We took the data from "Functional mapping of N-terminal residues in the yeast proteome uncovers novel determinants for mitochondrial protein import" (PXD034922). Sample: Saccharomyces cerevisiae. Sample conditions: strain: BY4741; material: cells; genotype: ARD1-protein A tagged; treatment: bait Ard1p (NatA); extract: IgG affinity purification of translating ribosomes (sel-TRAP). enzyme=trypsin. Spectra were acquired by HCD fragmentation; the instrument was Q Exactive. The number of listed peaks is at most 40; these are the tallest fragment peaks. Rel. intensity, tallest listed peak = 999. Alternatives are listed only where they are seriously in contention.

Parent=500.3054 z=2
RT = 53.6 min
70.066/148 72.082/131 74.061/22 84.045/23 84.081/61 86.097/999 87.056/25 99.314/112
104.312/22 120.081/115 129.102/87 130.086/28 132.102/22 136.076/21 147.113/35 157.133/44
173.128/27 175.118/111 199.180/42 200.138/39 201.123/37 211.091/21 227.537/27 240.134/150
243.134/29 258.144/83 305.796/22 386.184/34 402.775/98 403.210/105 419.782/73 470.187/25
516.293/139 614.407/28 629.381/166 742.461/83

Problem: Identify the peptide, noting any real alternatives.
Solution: GSLLILPMR
Est. probability: 0.99
Other possibilities: n/a

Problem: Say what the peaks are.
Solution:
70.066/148 [P immonium] 72.082/131 [n/a] 74.061/22 [n/a] 84.045/23 [n/a] 84.081/61 [n/a] 86.097/999 [L/I immonium] 87.056/25 [n/a] 99.314/112 [n/a]
104.312/22 [n/a] 120.081/115 [n/a] 129.102/87 [n/a] 130.086/28 [n/a] 132.102/22 [n/a] 136.076/21 [n/a] 147.113/35 [n/a] 157.133/44 [n/a]
173.128/27 [SL-CO internal] 175.118/111 [y1] 199.180/42 [n/a] 200.138/39 [n/a] 201.123/37 [SL internal] 211.091/21 [n/a] 227.537/27 [n/a] 240.134/150 [b3-H2O]
243.134/29 [n/a] 258.144/83 [b3] 305.796/22 [n/a] 386.184/34 [y3-NH3] 402.775/98 [n/a] 403.210/105 [y3] 419.782/73 [n/a] 470.187/25 [n/a]
516.293/139 [y4] 614.407/28 [n/a] 629.381/166 [y5] 742.461/83 [y6]

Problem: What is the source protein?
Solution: 56 kDa U1 small nuclear ribonucleoprotein component (SNU56, Q03782), residues 67 to 75.